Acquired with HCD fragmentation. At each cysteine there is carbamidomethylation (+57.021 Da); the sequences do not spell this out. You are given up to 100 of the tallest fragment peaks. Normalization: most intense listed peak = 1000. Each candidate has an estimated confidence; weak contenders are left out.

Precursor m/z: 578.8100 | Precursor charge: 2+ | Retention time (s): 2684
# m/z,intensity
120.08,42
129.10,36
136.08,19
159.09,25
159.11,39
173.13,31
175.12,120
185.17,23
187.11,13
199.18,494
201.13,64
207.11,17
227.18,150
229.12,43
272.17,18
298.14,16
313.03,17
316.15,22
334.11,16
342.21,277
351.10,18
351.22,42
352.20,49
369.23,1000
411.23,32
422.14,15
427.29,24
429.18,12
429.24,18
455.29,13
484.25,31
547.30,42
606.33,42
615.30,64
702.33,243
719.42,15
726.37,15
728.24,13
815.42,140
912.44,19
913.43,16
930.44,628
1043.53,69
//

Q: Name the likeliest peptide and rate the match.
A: IIDLSMDPPR
Est. probability: 99%
Could also be: none

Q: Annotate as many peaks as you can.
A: 175.12 y1 +R; 272.17 y2 +P; 369.23 y3 +P; 484.25 y4 +D; 615.30 y5 +M; 702.33 y6 +S; 815.42 y7 +L; 930.44 y8 +D; 1043.53 y9 +I; 227.18 b2 +II; 342.21 b3 +D; 455.29 b4 +L; 351.22 y3-H2O; 352.20 y3-NH3; 912.44 y8-H2O; 913.43 y8-NH3; 199.18 a2; 427.29 a4; 173.13 internal-LS-CO; 201.13 internal-LS; 229.12 internal-ID; 298.14 internal-DLS-H2O; 316.15 internal-DLS; 334.11 internal-SMD; 429.24 internal-IDLS